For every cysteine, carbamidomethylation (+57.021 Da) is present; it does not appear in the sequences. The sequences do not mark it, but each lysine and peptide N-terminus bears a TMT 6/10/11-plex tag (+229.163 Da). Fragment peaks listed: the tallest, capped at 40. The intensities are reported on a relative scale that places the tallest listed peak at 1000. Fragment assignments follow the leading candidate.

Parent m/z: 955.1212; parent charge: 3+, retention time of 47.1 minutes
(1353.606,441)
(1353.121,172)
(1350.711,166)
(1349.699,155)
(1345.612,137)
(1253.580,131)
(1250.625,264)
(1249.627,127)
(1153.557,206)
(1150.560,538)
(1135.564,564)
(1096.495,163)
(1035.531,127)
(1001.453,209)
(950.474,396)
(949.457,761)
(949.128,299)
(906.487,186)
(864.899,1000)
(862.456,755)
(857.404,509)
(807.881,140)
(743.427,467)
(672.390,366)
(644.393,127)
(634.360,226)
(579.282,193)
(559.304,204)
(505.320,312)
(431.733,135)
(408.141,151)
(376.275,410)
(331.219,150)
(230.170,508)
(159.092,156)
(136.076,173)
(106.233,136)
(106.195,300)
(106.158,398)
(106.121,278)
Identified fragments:
376.28 y1
505.32 y2
634.36 y3
862.46 y5
431.73 y5^2
1135.56 y7
857.40 y13^2
1096.50 y17^2
331.22 b1
559.30 b3
672.39 b4
743.43 b5
906.49 b6
1035.53 b7
1150.56 b8
1249.63 b9
644.39 a4
949.13 prec-H2O^3
949.46 prec-NH3^3
408.14 int. YED
136.08 Y immonium
159.09 W immonium
230.17 whole tag
Plausible peptides:
1) TNNIAYEDVVGGEDWSPMEEK with a sodium ion in place of a proton (+21.982 Da); the site is not settled (90%)

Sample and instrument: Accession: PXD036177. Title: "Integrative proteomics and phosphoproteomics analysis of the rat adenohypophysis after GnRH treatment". organism=Rattus norvegicus. Proteins were subjected to digestion with trypsin. Precursors were fragmented using HCD; instrument: Q Exactive HF.